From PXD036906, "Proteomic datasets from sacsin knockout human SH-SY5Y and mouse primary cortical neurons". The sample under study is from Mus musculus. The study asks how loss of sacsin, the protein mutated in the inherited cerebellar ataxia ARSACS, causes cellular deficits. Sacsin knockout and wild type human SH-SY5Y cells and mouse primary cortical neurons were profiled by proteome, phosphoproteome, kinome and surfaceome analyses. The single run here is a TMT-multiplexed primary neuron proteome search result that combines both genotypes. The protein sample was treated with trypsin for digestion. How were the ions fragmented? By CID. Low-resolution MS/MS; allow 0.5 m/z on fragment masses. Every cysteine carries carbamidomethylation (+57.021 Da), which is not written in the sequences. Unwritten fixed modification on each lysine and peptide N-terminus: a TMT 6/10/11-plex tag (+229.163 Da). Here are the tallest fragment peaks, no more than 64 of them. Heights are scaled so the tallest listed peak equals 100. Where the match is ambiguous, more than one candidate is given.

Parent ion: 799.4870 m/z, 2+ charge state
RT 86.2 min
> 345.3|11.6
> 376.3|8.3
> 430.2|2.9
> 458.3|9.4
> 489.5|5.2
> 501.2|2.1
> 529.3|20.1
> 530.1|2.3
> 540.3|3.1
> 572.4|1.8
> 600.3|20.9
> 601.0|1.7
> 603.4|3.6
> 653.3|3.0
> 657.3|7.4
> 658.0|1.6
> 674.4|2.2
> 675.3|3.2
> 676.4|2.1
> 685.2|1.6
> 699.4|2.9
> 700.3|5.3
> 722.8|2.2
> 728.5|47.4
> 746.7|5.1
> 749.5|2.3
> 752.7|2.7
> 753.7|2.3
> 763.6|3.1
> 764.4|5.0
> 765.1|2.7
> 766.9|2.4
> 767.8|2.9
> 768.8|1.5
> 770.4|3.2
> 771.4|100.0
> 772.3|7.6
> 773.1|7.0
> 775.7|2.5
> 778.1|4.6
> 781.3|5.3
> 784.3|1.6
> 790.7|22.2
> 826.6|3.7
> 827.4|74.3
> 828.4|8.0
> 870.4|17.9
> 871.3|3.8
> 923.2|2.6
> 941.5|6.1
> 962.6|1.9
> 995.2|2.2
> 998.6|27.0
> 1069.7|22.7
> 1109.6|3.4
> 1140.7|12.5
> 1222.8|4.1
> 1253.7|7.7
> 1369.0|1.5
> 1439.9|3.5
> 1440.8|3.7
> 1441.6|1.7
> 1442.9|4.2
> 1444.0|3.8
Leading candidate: DLAAGAVPANLK - 0.99
Chemical formula: C66[13C]8H126N16[15N]2O20
Theoretical neutral mass: 1596.9605 Da
Share of listed intensity explained: 79%
Cleavages seen: 11 of 11
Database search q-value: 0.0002
Taxon: Mus musculus
Observed mass: 1596.959 Da
Order not shown by the fragments: none
Peaks accounted for:
> 345.3|11.6 <b(1)>
> 376.3|8.3 <y(1)>
> 430.2|2.9 <a(2)>
> 458.3|9.4 <b(2)>
> 489.5|5.2 <y(2)>
> 501.2|2.1 <a(3)>
> 529.3|20.1 <b(3)>
> 530.1|2.3 <b(3) iso1>
> 540.3|3.1 <?>
> 572.4|1.8 <?>
> 600.3|20.9 <b(4)>
> 601.0|1.7 <?>
> 603.4|3.6 <y(3)>
> 653.3|3.0 <?>
> 657.3|7.4 <?>
> 658.0|1.6 <?>
> 674.4|2.2 <y(4)>
> 675.3|3.2 <?>
> 676.4|2.1 <?>
> 685.2|1.6 <?>
> 699.4|2.9 <?>
> 700.3|5.3 <?>
> 722.8|2.2 <?>
> 728.5|47.4 <b(6)>
> 746.7|5.1 <?>
> 749.5|2.3 <?>
> 752.7|2.7 <?>
> 753.7|2.3 <?>
> 763.6|3.1 <?>
> 764.4|5.0 <?>
> 765.1|2.7 <?>
> 766.9|2.4 <?>
> 767.8|2.9 <?>
> 768.8|1.5 <?>
> 770.4|3.2 <?>
> 771.4|100.0 <y(5)>
> 772.3|7.6 <y(5) iso1>
> 773.1|7.0 <?>
> 775.7|2.5 <?>
> 778.1|4.6 <?>
> 781.3|5.3 <?>
> 784.3|1.6 <?>
> 790.7|22.2 <prec-H2O++>
> 826.6|3.7 <?>
> 827.4|74.3 <b(7)>
> 828.4|8.0 <b(7) iso1>
> 870.4|17.9 <y(6)>
> 871.3|3.8 <y(6) iso1>
> 923.2|2.6 <?>
> 941.5|6.1 <y(7)>
> 962.6|1.9 <?>
> 995.2|2.2 <?>
> 998.6|27.0 <y(8)>
> 1069.7|22.7 <y(9)>
> 1109.6|3.4 <b(10)>
> 1140.7|12.5 <y(10)>
> 1222.8|4.1 <b(11)>
> 1253.7|7.7 <y(11)>
> 1369.0|1.5 <?>
> 1439.9|3.5 <?>
> 1440.8|3.7 <?>
> 1441.6|1.7 <?>
> 1442.9|4.2 <?>
> 1444.0|3.8 <?>